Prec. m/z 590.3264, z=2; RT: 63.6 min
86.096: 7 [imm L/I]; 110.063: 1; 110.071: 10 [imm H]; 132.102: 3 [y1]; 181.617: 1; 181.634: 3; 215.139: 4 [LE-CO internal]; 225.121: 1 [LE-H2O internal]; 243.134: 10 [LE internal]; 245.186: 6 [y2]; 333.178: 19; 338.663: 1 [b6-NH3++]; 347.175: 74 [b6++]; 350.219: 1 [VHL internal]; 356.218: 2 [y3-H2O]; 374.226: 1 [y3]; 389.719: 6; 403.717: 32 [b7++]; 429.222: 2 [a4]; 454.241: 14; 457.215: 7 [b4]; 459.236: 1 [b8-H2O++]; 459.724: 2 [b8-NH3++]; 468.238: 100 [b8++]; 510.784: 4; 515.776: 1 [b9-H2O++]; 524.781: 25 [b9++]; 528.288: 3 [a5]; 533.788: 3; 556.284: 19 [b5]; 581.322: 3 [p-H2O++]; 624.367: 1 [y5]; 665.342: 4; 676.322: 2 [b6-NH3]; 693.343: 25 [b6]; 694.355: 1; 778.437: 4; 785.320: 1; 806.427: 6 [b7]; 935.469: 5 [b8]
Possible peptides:
* NRGEVHLELL (99%)
PTMs: none
Calculated monoisotopic mass: 1178.6408 Da
Precursor error: -2.1 ppm
Share of listed intensity explained: 85%
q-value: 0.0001
Observed mass: 1178.638 Da
Cleavage: one end was not made by the enzyme
Order taken from the database: N1-E4

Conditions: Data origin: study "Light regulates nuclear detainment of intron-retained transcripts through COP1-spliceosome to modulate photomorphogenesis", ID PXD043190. The sample was sourced from Arabidopsis thaliana. The sample: genotype: DCS1 overexpression (YFP tag); treatment: immunoprecipitation bait DCS1 (YFP tag). Proteolysis was carried out with trypsin. The instrument was Orbitrap Fusion, and the fragmentation method was HCD.